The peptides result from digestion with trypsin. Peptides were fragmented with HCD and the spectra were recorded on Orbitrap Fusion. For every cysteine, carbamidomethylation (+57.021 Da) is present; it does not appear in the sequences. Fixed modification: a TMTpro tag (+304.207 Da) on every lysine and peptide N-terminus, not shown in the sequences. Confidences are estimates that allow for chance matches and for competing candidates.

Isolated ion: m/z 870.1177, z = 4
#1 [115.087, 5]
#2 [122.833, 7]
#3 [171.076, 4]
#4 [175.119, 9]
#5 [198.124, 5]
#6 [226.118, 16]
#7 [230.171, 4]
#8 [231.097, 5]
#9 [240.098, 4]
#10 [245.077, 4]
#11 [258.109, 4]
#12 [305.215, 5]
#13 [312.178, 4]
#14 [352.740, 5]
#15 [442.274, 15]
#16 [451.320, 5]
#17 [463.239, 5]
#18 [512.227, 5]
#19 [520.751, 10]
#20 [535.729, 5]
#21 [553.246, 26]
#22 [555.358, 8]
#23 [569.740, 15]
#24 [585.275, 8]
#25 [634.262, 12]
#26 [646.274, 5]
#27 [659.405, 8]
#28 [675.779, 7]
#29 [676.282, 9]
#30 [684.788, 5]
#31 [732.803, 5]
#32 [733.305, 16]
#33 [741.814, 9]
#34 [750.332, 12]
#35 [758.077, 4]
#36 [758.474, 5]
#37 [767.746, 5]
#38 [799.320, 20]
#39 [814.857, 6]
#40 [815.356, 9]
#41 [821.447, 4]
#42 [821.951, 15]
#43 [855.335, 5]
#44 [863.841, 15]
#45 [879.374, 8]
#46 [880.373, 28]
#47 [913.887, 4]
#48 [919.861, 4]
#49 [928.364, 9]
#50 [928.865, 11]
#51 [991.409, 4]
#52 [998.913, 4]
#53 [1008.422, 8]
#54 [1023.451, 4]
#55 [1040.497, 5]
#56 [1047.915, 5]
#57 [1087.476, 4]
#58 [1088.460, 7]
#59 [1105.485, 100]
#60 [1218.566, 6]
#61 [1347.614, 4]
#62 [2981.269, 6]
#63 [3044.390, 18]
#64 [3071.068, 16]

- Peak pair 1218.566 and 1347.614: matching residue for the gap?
  The gap equals 129.048 and corresponds to glutamate (E), which has a residue mass of 129.043.

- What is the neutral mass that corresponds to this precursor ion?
  Multiplying (m/z − 1.00728) by 4 gives a neutral mass of 3476.442 Da.

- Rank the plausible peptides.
  HLGS(ph)EDDETNDEESSTEIPQFSSCSHR
Match probability: 99%

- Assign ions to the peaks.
  y(9) 1105.485
y(7) 880.373
y(9)(2+) 553.246
b(11)(2+) 799.320
PQ internal 226.118
y(6) 733.305
b(12)(2+) 863.841
b(1) 442.274
b(7)(2+) 569.740
b(11)-H3PO4(2+) 750.332
b(8)(2+) 634.262
b(13)(2+) iso1 928.865
b(7)-H3PO4(2+) 520.751
y(1) 175.119
b(10)(2+) 741.814
b(13)(2+) 928.364
b(9)-H2O(2+) iso1 676.282
b(12)-H3PO4(2+) iso1 815.356
b(8)-H3PO4(2+) 585.275
b(13)-H3PO4(2+) 879.374
b(2) 555.358
y(9)-NH3 1088.460
b(9)-H2O(2+) 675.779
y(10) 1218.566
b(12)-H3PO4(2+) 814.857
b(24)-H3PO4 2981.269
ET internal 231.097
b(6)-H3PO4(2+) 463.239
b(7)-H3PO4 1040.497
b(10)-H2O(2+) 732.803
b(9)(2+) 684.788
y(5) 646.274
b(12)-NH3(2+) 855.335
intact tag 305.215
PQ-CO internal 198.124
b(6)(2+) 512.227
y(9)-H2O 1087.476
ED internal 245.077
y(11) 1347.614
y(8)-NH3 991.409
y(2) 312.178
b(6) 1023.451

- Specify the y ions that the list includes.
  y1, y2, y5, y6, y7, y9, y10 and y11.

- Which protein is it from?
  Microtubule-associated serine/threonine-protein kinase 3 (Mast3, Q3U214), residues 699 to 725.